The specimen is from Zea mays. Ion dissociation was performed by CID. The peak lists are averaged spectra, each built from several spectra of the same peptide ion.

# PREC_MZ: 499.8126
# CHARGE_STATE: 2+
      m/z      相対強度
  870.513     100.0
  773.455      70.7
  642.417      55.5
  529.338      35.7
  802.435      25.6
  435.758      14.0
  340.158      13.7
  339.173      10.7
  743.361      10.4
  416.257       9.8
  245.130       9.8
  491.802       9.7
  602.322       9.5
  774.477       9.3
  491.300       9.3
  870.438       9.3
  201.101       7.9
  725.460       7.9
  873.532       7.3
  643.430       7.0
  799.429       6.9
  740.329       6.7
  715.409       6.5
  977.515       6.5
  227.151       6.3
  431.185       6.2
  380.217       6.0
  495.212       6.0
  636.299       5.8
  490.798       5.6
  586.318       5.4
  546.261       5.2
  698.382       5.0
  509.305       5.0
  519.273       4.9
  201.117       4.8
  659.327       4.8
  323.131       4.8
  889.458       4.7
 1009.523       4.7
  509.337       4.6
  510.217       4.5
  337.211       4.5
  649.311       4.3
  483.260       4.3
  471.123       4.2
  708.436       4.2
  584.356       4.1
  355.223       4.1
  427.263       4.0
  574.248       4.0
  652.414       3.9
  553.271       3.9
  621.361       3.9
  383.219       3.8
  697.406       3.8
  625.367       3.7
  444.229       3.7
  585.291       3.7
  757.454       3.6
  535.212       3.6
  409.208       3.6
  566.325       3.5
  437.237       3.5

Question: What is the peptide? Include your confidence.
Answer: KPMILAVAR (99%)

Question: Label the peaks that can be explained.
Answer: 416.257 y4 | 529.338 y5 | 642.417 y6 | 773.455 y7 | 870.513 y8 | 435.758 y8^2 | 339.173 b3-18 | 340.158 b3-17 | 566.325 b5-17 | 490.798 parent-18^2 | 491.300 parent-17^2 | 245.130 int MI | 355.223 int LAVA | 625.367 int PMILAV | 491.802 parent-17^2 iso1 | 643.430 y6 iso1

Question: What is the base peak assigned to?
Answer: m/z 870.513 is due to y8, that is, the last 8 residues (PMILAVAR), charge 1+.

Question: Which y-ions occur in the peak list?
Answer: y4, y5, y6, y7 and y8.

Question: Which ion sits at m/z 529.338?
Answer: m/z 529.338 is assigned as y5, that is, the last 5 residues (LAVAR), charge 1+.